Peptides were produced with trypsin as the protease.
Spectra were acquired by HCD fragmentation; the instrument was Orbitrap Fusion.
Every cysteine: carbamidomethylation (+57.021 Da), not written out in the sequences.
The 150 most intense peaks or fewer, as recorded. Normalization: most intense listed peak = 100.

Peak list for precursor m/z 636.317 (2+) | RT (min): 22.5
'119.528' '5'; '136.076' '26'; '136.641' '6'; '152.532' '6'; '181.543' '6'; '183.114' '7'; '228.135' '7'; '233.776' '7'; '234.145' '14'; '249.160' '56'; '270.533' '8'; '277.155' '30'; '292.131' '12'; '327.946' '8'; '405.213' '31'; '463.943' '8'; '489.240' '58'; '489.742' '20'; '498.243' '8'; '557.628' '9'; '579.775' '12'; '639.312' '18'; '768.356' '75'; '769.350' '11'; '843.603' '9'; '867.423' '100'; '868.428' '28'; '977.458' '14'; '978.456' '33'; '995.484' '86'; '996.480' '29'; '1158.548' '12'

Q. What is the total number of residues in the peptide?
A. 10 residues long.

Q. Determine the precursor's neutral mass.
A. With 1.00728 as the proton mass, (m/z − 1.00728) × 2 = 1270.619 Da.

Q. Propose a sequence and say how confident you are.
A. LYQVENYQSK, 0.99

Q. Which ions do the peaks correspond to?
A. 136.076 immonium Y; 228.135 internal-QV; 234.145 y2+; 249.160 a2+; 277.155 b2+; 292.131 internal-YQ; 405.213 b3+; 489.240 y8-H2O++; 489.742 y8-H2O++ 13C; 498.243 y8++; 579.775 y9++; 639.312 y5+; 768.356 y6+; 867.423 y7+; 868.428 y7+ 13C; 977.458 y8-H2O+; 978.456 y8-NH3+; 995.484 y8+; 996.480 y8+ 13C; 1158.548 y9+

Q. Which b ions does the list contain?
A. b2 and b3.

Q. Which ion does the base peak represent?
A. The ion at m/z 867.423 is y7+, corresponding to the last 7 residues (VENYQSK), charge 1+.

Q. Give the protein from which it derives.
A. Bacterial extracellular solute-binding protein (FEAC_15970, A0A0D8FTR0), residues 586 to 595.

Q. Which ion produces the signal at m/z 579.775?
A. For m/z 579.775, the assignment is y9++: the last 9 residues (YQVENYQSK), charge 2+.